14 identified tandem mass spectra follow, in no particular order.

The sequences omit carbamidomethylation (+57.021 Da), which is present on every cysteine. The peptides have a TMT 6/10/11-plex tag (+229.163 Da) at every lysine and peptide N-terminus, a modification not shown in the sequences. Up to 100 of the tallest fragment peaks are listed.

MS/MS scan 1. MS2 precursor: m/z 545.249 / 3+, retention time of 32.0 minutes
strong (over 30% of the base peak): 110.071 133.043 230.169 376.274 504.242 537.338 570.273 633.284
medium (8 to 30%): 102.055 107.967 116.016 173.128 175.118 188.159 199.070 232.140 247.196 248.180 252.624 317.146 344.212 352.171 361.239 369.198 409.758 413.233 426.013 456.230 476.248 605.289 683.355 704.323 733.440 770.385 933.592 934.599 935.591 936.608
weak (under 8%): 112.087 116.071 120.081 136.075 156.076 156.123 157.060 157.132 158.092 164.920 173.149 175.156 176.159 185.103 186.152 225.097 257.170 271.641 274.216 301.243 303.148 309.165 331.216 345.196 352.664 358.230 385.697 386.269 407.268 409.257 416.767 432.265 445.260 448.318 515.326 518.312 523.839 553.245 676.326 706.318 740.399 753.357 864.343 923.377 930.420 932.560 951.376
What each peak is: y1+ = 175.118, y2+ = 232.140, y3+ = 369.198, y3++ = 185.103, y4+ = 456.230, y5+ = 570.273, y6+ = 683.355, y7+ = 770.385, y7++ = 385.697, y8+ = 930.420, b1+ = 344.212, b2+ = 504.242, b3+ = 633.284, b4+ = 704.323, b5+ = 864.343, b6+ = 951.376, y1-NH3+ = 158.092, y3-NH3+ = 352.171, y5-NH3+ = 553.245, y7-NH3+ = 753.357, a2+ = 476.248, a3+ = 605.289, a4+ = 676.326, immonium E = 102.055, immonium H = 110.071, immonium R-NH3 = 112.087, immonium C(cam) = 133.043, tag ion = 230.169
Ranking:
  NCEACSLNSHGR, 99%
PTMs: only the fixed ones
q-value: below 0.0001
Species: Mus musculus
Residues the ladder does not order: none

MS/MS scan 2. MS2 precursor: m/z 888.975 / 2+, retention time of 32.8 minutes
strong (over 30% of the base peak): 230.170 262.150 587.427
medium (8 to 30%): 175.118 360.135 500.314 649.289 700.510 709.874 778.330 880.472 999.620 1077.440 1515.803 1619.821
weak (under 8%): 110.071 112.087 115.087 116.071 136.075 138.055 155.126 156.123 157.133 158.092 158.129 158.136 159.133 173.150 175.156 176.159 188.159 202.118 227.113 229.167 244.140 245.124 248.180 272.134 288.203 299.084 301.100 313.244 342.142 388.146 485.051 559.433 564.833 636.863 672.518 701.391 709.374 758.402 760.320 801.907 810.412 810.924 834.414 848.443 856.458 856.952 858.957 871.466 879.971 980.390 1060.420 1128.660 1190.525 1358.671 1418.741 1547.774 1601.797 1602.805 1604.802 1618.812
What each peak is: y1+ = 175.118, y2+ = 262.150, y6+ = 649.289, y7+ = 778.330, y9+ = 980.390, y10+ = 1077.440, y11+ = 1190.525, b1+ = 587.427, b2+ = 700.510, b5+ = 999.620, b6+ = 1128.660, b6++ = 564.833, b8++ = 636.863, b10+ = 1515.803, b10++ = 758.402, y1-NH3+ = 158.092, y2-H2O+ = 244.140, y2-NH3+ = 245.124, y7-H2O+ = 760.320, y10-NH3+ = 1060.420, a1+ = 559.433, a2+ = 672.518, prec-H2O++ = 879.971, SGQD internal = 388.146, immonium R-NH3 = 112.087, tag ion = 230.170, prec-H2O++ M+1 = 880.472
Ranking:
  KLPSDESGQDSR, 99%
PTMs: only the fixed ones
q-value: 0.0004
Species: Mus musculus
Residues the ladder does not order: S4-D5, S7-G8, Q9-D10

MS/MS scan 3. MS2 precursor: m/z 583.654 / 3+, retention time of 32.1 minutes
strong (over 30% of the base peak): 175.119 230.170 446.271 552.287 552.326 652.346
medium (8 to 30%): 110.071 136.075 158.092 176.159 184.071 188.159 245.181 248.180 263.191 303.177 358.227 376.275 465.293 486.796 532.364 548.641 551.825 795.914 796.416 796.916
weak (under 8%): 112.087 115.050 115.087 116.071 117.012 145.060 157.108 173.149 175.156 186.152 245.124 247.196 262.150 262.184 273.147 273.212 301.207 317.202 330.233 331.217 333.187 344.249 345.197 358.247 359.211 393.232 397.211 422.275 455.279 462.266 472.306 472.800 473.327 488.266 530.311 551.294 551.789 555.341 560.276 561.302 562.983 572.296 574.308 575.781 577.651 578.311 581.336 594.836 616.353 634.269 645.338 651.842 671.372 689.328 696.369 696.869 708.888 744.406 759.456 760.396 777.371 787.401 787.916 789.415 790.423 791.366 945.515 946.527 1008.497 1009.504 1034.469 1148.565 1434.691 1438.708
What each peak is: y1+ = 175.119, y2+ = 262.150, y3+ = 333.187, y4+ = 446.271, y5+ = 561.302, y7+ = 777.371, y10+ = 1034.469, y11++ = 696.369, b1+ = 358.227, b2++ = 358.247, b4++ = 422.275, b5++ = 486.796, b6++ = 530.311, b7++ = 594.836, b8++ = 652.346, b9++ = 708.888, b10++ = 744.406, b11++ = 787.916, y1-H2O+ = 157.108, y1-NH3+ = 158.092, y2-NH3+ = 245.124, a1+ = 330.233, prec-H2O+++ = 577.651, immonium R-NH3 = 112.087, tag ion = 230.170, y11++ M+1 = 696.869
Ranking:
  QKAGESEDLASR, 99%
PTMs: only the fixed ones
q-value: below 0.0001
Species: Mus musculus
Residues the ladder does not order: A3-G4

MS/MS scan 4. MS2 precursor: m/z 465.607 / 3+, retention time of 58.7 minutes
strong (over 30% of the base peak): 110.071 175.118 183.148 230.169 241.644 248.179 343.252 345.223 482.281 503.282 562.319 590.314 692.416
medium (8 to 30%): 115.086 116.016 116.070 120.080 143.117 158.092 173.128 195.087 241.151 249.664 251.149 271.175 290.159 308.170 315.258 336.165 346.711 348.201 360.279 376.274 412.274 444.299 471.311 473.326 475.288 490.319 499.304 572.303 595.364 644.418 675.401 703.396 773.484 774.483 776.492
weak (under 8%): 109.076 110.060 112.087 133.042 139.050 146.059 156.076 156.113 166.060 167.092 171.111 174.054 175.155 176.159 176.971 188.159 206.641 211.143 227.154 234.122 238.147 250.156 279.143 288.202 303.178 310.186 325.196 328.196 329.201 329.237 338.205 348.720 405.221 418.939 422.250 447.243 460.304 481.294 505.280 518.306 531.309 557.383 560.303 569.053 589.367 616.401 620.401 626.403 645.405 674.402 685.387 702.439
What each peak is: y1+ = 175.118, y2+ = 288.202, y3+ = 345.223, y4+ = 482.281, y4++ = 241.644, y5+ = 595.364, y6+ = 692.416, y6++ = 346.711, b1+ = 343.252, b2+ = 503.282, b3+ = 590.314, b4+ = 703.396, y1-NH3+ = 158.092, y2-NH3+ = 271.175, y3-NH3+ = 328.196, b3-H2O+ = 572.303, b4-H2O+ = 685.387, a1+ = 315.258, a2+ = 475.288, a3+ = 562.319, a4+ = 675.401, GI-CO internal = 143.117, HG-CO internal = 167.092, GI internal = 171.111, IP-CO internal = 183.148, HG internal = 195.087, IP internal = 211.143, IH internal = 251.149, IHG internal = 308.170, PIH internal = 348.201, PIHG internal = 405.221, PIHGI internal = 518.306, immonium H = 110.071, immonium R-NH3 = 112.087, immonium C(cam) = 133.042, tag ion = 230.169
Ranking:
  LCSIPIHGIR, 99%
PTMs: only the fixed ones
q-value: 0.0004
Species: Mus musculus
Residues the ladder does not order: none

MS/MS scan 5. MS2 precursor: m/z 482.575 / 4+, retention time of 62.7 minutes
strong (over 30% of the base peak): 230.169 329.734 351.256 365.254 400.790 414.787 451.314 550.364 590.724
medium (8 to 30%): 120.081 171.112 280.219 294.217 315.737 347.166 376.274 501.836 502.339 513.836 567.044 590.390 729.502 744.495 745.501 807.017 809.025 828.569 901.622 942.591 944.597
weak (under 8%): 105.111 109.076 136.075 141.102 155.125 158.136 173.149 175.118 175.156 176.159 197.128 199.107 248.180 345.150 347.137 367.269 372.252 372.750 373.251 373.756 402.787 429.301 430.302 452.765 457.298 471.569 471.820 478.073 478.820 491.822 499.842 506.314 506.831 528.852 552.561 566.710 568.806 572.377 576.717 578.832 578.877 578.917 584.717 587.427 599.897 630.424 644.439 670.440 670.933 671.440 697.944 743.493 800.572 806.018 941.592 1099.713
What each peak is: y1+ = 376.274, y2++ = 367.269, y3++ = 402.787, y4+ = 901.622, y4++ = 451.314, y5++ = 501.836, y6+ = 1099.713, y6++ = 550.364, y7++ = 599.897, y9++ = 670.933, b1+ = 587.427, b1++ = 294.217, b2++ = 329.734, b3+ = 729.502, b3++ = 365.254, b4+ = 828.569, b4++ = 414.787, b6++ = 513.836, a4+ = 800.572, prec-H2O++++ = 478.073, AV internal = 171.112, VP internal = 197.128, PT internal = 199.107, AK internal = 429.301, tag ion = 230.169, y5++ M+1 = 502.339, y9++ M+1 = 671.440
Ranking:
  KAAVPTPAKK, 99%
PTMs: only the fixed ones
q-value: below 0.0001
Species: Mus musculus
Residues the ladder does not order: none

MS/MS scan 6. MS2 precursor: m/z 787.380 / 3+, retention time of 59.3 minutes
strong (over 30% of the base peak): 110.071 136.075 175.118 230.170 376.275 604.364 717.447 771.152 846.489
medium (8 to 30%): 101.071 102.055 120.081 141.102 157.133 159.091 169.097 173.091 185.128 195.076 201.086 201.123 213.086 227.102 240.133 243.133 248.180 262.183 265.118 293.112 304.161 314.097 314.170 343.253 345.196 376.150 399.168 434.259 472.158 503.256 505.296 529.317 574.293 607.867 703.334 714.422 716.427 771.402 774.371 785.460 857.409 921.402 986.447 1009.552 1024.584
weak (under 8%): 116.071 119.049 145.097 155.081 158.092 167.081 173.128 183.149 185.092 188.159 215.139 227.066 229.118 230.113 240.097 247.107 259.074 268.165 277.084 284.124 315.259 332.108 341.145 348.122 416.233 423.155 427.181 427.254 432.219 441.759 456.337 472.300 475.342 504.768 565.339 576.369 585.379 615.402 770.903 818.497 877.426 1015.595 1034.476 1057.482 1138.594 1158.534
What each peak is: y1+ = 175.118, y2+ = 304.161, y3+ = 432.219, y4+ = 503.256, y5+ = 574.293, y6+ = 703.334, y7+ = 774.371, y8+ = 921.402, b2+ = 434.259, b3+ = 505.296, b4+ = 604.364, b5+ = 717.447, b6+ = 846.489, b7+ = 1009.552, b8+ = 1138.594, y1-NH3+ = 158.092, y8-CH4SO+ = 857.409, y9-CH4SO+ = 986.447, y10-CH4SO+ = 1057.482, y11-CH4SO+ = 1158.534, a4+ = 576.369, a6+ = 818.497, AEM[Oxidation] internal = 348.122, immonium Q = 101.071, immonium E = 102.055, immonium F = 120.081, immonium Y = 136.075, tag ion = 230.170
Ranking:
  GFAVLEYETAEM[Oxidation]AEAAQER, 99%
PTMs: oxidation on M12
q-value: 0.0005
Residues the ladder does not order: G1-F2, T9-E11

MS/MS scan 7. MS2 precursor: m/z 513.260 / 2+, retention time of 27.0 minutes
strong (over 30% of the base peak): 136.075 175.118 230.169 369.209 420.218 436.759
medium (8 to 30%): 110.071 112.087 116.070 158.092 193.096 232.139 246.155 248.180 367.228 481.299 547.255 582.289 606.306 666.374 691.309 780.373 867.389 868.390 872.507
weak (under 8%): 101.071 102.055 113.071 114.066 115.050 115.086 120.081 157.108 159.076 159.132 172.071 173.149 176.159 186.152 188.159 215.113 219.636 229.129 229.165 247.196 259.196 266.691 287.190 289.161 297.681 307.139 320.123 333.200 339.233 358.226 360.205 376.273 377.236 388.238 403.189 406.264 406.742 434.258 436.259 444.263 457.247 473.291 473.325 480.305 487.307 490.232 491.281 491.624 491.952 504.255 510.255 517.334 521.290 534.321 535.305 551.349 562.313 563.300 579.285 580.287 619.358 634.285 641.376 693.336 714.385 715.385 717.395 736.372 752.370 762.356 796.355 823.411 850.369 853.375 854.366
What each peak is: y1+ = 175.118, y2+ = 246.155, y4+ = 420.218, b1+ = 287.190, b2+ = 434.258, b3+ = 491.281, b4+ = 606.306, b5+ = 693.336, b6+ = 780.373, y1-H2O+ = 157.108, y1-NH3+ = 158.092, y2-NH3+ = 229.129, y4-NH3+ = 403.189, b6-H2O+ = 762.356, a1+ = 259.196, a2+ = 406.264, a6+ = 752.370, prec-H2O++ = 504.255, FGD internal = 320.123, immonium R-NH3 = 112.087, immonium F = 120.081, tag ion = 230.169
Ranking:
  GFGDSSAR, 99%
PTMs: only the fixed ones
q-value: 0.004
Species: Mus musculus
Residues the ladder does not order: none

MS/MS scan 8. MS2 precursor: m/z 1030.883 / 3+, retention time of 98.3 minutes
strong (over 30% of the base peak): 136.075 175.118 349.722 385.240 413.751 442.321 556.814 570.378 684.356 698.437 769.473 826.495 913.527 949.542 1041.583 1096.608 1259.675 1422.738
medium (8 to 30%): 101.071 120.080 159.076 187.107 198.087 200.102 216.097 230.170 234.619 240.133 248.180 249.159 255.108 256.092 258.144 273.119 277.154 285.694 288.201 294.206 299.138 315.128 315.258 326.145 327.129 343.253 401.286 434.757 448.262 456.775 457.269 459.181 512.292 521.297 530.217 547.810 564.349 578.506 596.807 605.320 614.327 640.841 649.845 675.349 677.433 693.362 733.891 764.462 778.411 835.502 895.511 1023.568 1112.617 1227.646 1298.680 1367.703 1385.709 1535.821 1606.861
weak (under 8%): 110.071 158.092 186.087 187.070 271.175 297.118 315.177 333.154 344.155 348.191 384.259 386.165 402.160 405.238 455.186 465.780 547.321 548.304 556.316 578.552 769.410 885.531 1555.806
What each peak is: y1+ = 175.118, y2+ = 288.201, y3+ = 401.286, y4+ = 564.349, y5+ = 677.433, y6+ = 764.462, y7+ = 835.502, y8+ = 949.542, y9+ = 1096.608, y10+ = 1259.675, y11+ = 1422.738, y12+ = 1535.821, y13+ = 1606.861, b1+ = 343.253, b2+ = 442.321, b3+ = 570.378, b4+ = 698.437, b5+ = 769.473, b6+ = 826.495, b7+ = 913.527, b8+ = 1041.583, b9+ = 1112.617, b10+ = 1227.646, b11+ = 1298.680, b12+ = 1385.709, y1-NH3+ = 158.092, y2-NH3+ = 271.175, y3-NH3+ = 384.259, y4-NH3+ = 547.321, b7-H2O+ = 895.511, b8-H2O+ = 1023.568, b12-H2O+ = 1367.703, a1+ = 315.258, a7+ = 885.531, AS internal = 159.076, NA internal = 186.087, AD internal = 187.070, SV internal = 187.107, SQ-H2O internal = 198.087, QA internal = 200.102, SQ internal = 216.097, ASV-H2O internal = 240.133, LY-CO internal = 249.159, GSQ-H2O internal = 255.108, ASV internal = 258.144, GSQ internal = 273.119, LY internal = 277.154, YY-CO internal = 299.138, QAD internal = 315.128, YY internal = 327.129, FNA internal = 333.154, QAGS internal = 344.155, ALY internal = 348.191, QADA internal = 386.165, SQAD internal = 402.160, immonium Q = 101.071, immonium F = 120.080, immonium Y = 136.075, tag ion = 230.170
Ranking:
  LVQQAGSQADASVALYYFNASLYLLR, 99%
PTMs: only the fixed ones
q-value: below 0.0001
Species: Mus musculus
Residues the ladder does not order: none

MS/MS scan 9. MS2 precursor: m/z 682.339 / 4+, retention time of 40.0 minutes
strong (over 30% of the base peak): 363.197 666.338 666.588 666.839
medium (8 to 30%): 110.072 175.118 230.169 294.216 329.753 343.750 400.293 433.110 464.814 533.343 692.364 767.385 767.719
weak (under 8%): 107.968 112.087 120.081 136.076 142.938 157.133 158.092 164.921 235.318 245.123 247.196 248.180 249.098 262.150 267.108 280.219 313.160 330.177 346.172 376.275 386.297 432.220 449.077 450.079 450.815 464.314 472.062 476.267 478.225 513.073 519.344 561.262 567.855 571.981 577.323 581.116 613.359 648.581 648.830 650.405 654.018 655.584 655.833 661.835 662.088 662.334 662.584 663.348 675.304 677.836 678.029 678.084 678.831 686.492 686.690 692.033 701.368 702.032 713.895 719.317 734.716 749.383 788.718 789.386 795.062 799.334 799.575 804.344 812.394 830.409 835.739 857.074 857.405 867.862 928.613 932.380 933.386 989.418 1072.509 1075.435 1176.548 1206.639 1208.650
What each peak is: y1+ = 175.118, y2+ = 262.150, y3+ = 363.197, y4+ = 478.225, b1++ = 294.216, b2+ = 686.492, b2++ = 343.750, b3+ = 799.575, b3++ = 400.293, b4+ = 928.613, b4++ = 464.814, b5++ = 533.343, b6++ = 613.359, b8++ = 713.895, b8+++ = 476.267, b10+++ = 577.323, b12+++ = 663.348, b13+++ = 701.368, b15+++ = 788.718, y1-NH3+ = 158.092, y2-NH3+ = 245.123, y3-NH3+ = 346.172, y5-CH4SO+ = 561.262, y6-CH4SO+ = 675.304, y7-CH4SO+ = 804.344, y8-CH4SO+ = 933.386, prec-CH4SO++++ = 666.338, prec-H2O++++ = 677.836, prec-NH3++++ = 678.084, immonium H = 110.072, immonium R-NH3 = 112.087, immonium F = 120.081, tag ion = 230.169, prec-CH4SO++++ M+1 = 666.588, prec-CH4SO++++ M+2 = 666.839
Ranking:
  KVIEHCSNFREENM[Oxidation]DTSR, 99%
PTMs: oxidation on M14
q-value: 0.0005
Species: Mus musculus
Residues the ladder does not order: S7-N8, F9-R10

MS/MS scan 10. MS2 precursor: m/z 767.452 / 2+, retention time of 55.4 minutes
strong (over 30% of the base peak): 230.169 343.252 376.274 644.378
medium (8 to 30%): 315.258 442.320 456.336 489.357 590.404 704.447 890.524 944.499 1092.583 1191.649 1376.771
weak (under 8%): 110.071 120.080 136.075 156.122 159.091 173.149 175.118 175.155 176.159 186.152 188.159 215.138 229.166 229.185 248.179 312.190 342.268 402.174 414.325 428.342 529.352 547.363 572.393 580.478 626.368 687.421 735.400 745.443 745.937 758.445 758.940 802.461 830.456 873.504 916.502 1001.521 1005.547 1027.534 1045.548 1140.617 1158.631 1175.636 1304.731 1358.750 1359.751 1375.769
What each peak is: y1+ = 376.274, y2+ = 489.357, y3+ = 590.404, y4+ = 704.447, y5+ = 890.524, y6+ = 1005.547, y7+ = 1092.583, y8+ = 1191.649, b1+ = 343.252, b2+ = 442.320, b3+ = 529.352, b4+ = 644.378, b5+ = 830.456, b6+ = 944.499, b7+ = 1045.548, b8+ = 1158.631, y3-H2O+ = 572.393, y4-NH3+ = 687.421, y5-NH3+ = 873.504, b4-H2O+ = 626.368, b7-H2O+ = 1027.534, b8-H2O+ = 1140.617, a1+ = 315.258, a2+ = 414.325, a5+ = 802.461, a6+ = 916.502, prec-H2O++ = 758.445, prec-NH3++ = 758.940, TL internal = 215.138, WNT internal = 402.174, immonium W = 159.091, tag ion = 230.169
Ranking:
  LVSDWNTLK, 99%
PTMs: only the fixed ones
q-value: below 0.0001
Residues the ladder does not order: none

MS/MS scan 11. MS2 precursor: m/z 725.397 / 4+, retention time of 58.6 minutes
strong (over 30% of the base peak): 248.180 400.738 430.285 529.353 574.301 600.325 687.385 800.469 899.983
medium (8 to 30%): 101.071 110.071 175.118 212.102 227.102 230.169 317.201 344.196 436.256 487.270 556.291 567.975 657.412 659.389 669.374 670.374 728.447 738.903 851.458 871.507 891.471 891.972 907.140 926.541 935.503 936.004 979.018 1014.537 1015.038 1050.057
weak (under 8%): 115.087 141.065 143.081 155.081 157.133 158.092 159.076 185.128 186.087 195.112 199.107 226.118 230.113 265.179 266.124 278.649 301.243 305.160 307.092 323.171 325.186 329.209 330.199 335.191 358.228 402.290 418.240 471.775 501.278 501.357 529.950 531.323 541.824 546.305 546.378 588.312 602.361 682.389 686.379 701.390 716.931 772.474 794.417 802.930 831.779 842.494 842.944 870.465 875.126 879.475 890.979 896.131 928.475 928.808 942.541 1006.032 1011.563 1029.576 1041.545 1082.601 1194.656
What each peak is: y1+ = 175.118, y4+ = 418.240, y5+ = 531.323, y6+ = 602.361, y10+ = 926.541, y11++ = 541.824, y13++ = 670.374, y14++ = 738.903, y15++ = 802.930, y16++ = 851.458, y16+++ = 567.975, y17++ = 899.983, y17+++ = 600.325, y18++ = 935.503, y19++ = 979.018, y20++ = 1014.537, y21++ = 1050.057, b2+ = 358.228, b3+ = 487.270, b4+ = 574.301, b5+ = 687.385, b6+ = 800.469, b7+ = 871.507, b8+ = 942.541, b9+ = 1029.576, y1-NH3+ = 158.092, y3-NH3+ = 344.196, y12-NH3+ = 1194.656, y15-NH3++ = 794.417, y16-NH3++ = 842.944, y17-H2O++ = 890.979, y17-NH3++ = 891.471, y20-NH3++ = 1006.032, y21-NH3++ = 1041.545, b4-H2O+ = 556.291, b5-H2O+ = 669.374, b9-H2O+ = 1011.563, b10-H2O+ = 1082.601, a4+ = 546.305, a5+ = 659.389, a6+ = 772.474, AA-CO internal = 115.087, AS-H2O internal = 141.065, AA internal = 143.081, PG internal = 155.081, LA-CO internal = 157.133, AS internal = 159.076, LA internal = 185.128, PP internal = 195.112, AAS-H2O internal = 212.102, PQ internal = 226.118, AAS internal = 230.113, QH internal = 266.124, PPQ internal = 323.171, PGAV internal = 325.186, immonium Q = 101.071, immonium H = 110.071, tag ion = 230.169, y17-NH3++ M+1 = 891.972, y18++ M+1 = 936.004, y20++ M+1 = 1015.038
Ranking:
  GAESILAASAPPQHQERPGAVAIGSVR, 99%
PTMs: only the fixed ones
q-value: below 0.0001
Species: Mus musculus
Residues the ladder does not order: G1-A2, Q15-E16, P18-V21, G24-V26

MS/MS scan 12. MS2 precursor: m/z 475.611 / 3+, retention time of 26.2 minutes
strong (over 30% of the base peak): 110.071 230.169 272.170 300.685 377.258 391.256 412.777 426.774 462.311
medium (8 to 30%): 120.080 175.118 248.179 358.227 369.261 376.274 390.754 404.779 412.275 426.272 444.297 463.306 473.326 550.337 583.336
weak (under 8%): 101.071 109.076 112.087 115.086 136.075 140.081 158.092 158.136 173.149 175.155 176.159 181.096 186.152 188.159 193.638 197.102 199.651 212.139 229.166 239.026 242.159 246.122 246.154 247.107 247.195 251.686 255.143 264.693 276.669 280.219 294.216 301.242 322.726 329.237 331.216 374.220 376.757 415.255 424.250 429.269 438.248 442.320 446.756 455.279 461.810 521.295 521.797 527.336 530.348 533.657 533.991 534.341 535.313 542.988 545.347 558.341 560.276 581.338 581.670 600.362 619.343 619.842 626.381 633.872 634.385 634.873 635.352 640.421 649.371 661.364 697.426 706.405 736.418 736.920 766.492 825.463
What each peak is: y1+ = 376.274, y2+ = 463.306, y3+ = 550.337, y5+ = 825.463, b1++ = 193.638, b3+ = 600.362, b3++ = 300.685, b4++ = 374.220, b5++ = 438.248, y4-NH3+ = 661.364, b3-NH3+ = 583.336, immonium Q = 101.071, immonium R-NH3 = 112.087, immonium F = 120.080, tag ion = 230.169
Ranking:
  RVDFQSSK, 90%
PTMs: only the fixed ones
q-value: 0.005
Species: Mus musculus
Residues the ladder does not order: V2-D3

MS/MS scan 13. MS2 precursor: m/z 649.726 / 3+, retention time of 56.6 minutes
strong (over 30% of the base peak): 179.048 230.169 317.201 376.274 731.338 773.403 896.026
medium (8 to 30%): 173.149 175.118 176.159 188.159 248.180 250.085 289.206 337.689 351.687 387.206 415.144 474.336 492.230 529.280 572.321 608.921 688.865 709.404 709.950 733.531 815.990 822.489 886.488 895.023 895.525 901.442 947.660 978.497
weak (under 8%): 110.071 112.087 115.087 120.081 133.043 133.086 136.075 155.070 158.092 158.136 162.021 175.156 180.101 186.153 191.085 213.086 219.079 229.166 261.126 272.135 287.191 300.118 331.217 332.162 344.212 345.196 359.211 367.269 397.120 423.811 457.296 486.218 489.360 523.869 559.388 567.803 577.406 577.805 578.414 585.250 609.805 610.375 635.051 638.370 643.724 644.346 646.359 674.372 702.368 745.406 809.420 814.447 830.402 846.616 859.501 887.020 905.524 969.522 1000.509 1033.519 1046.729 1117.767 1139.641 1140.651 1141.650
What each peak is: y1+ = 376.274, y2+ = 733.531, y2++ = 367.269, y3+ = 846.616, y3++ = 423.811, y4+ = 947.660, y4++ = 474.336, y5+ = 1046.729, y5++ = 523.869, y6+ = 1117.767, y6++ = 559.388, y7++ = 608.921, y9++ = 709.950, y11++ = 815.990, b1+ = 317.201, b3+ = 529.280, b5+ = 731.338, b6+ = 830.402, b7+ = 901.442, b8+ = 1000.509, a1+ = 289.206, prec-H2O+++ = 643.724, PDS internal = 300.118, PDSD internal = 415.144, PDSDVA internal = 585.250, tag ion = 230.169
Ranking:
  SPDSDVAVTLKK, 99%
PTMs: only the fixed ones
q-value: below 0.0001
Species: Mus musculus
Residues the ladder does not order: P2-D3, S4-D5

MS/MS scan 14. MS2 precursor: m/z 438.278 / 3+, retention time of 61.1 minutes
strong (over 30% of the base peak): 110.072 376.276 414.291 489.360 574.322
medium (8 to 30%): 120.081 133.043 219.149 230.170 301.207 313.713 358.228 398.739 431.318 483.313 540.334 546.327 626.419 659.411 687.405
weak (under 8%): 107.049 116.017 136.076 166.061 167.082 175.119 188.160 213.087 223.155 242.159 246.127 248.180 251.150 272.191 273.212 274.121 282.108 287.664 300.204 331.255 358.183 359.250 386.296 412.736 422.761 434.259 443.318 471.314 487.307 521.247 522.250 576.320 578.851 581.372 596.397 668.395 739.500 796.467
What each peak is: y1+ = 376.276, y2+ = 489.360, y3+ = 626.419, y3++ = 313.713, y4+ = 739.500, b1+ = 301.207, b2+ = 414.291, b3+ = 574.322, b4+ = 687.405, b5++ = 412.736, y1-NH3+ = 359.250, a1+ = 273.212, a2+ = 386.296, a3+ = 546.327, a4+ = 659.411, LH-CO internal = 223.155, LC-CO internal = 246.127, LH internal = 251.150, LC internal = 274.121, immonium H = 110.072, immonium C(cam) = 133.043, tag ion = 230.170
Ranking:
  ALCLHLK, 99%
PTMs: only the fixed ones
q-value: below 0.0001
Species: Mus musculus
Residues the ladder does not order: none

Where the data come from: Species: Mus musculus. Conditions of this sample: material: CD4+ T cell blasts; extract: streptavidin affinity purification; mixed: p110δ-AviTag vs control pull-down, unstimulated vs TCR-stimulated. Protein digestion was performed with trypsin. These are HCD spectra acquired on Q Exactive Plus.